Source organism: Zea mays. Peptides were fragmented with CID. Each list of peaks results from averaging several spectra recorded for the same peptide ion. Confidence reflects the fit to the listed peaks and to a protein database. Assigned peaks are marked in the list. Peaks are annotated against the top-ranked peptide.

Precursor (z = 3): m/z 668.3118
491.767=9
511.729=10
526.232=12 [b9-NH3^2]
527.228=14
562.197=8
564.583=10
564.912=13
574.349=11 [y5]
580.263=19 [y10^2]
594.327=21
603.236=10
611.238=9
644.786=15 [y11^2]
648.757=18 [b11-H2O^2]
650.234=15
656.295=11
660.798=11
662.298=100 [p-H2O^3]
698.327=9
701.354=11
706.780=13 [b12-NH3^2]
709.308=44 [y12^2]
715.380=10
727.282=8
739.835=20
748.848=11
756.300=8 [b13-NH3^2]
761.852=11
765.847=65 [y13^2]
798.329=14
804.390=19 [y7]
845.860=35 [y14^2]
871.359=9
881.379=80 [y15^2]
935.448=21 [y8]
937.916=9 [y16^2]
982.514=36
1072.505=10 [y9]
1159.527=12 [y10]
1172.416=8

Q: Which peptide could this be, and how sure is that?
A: {"QIAC[Carbamidomethyl]LEESHMDDVTQVK": "99%"}

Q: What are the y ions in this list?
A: y5, y7, y8, y9, y10, y11, y12, y13, y14, y15 and y16.

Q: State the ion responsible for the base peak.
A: mz=662.298; ion=p-H2O^3; description=the whole peptide after loss of water